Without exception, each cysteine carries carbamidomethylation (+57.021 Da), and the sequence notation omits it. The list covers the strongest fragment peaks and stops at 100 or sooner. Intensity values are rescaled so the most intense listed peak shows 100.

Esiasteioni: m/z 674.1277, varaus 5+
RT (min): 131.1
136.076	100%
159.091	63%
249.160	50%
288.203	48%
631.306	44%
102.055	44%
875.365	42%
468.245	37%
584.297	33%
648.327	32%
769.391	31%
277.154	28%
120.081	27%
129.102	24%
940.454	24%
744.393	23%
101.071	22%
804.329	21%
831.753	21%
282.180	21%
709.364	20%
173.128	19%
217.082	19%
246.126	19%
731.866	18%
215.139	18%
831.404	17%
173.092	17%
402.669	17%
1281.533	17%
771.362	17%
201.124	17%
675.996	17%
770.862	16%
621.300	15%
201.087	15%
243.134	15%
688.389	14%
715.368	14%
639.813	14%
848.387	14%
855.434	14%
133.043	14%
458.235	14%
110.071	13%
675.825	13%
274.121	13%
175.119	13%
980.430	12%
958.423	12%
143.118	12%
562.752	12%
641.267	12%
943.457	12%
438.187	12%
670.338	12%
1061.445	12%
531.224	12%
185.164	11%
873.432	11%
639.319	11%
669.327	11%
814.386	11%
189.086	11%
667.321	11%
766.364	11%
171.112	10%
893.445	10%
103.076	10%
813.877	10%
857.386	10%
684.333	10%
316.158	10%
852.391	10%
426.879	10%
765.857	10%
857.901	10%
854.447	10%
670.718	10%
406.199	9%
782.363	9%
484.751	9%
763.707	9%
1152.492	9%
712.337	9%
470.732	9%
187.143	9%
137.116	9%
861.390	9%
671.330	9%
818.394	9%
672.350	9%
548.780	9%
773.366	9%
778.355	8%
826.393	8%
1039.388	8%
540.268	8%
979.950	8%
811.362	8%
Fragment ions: {"175.119": "y1 +R", "288.203": "y2 +L", "712.337": "y6", "484.751": "y9++ +AGK", "548.780": "y10++ +Q", "584.297": "y11++ +A", "648.327": "y12++ +Q", "893.445": "y16++", "672.350": "y18+++ +TK", "769.391": "y20+++ +YQ", "831.404": "y21+++ +W", "804.329": "b7", "402.669": "b7++", "875.365": "b8 +A", "438.187": "b8++", "1061.445": "b9 +W", "531.224": "b9++", "979.950": "b16++", "540.268": "y10-NH3++", "639.319": "y12-H2O++", "639.813": "y12-NH3++", "782.363": "b13-H2O++", "133.043": "a1", "670.718": "precursor-NH3^5", "101.071": "immonium Q", "102.055": "immonium E", "110.071": "immonium H", "120.081": "immonium F", "136.076": "immonium Y", "159.091": "immonium W"}
Peptide: CSRAEAEAWYQTKFETLQAQAGKHGDDLR - strong
Mods: only the fixed ones | Formula: C144H220N44O48S | Explained intensity: 40% | Backbone bonds with an ion: 13 of 28 | Source protein: Keratin, type II cytoskeletal 7 (KRT7, P08729) | Position in protein: 274-302 | Order not fixed by the main ion series: C1-E7, Y10-Q11, T12-K13, F14-T16, A21-K23, H24-D27

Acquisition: The sample analysed here came from Homo sapiens. Sample details: material: breast tumour tissue (FFPE) spiked with super-SILAC mix. The protein sample was treated with trypsin for digestion. Acquired with HCD fragmentation.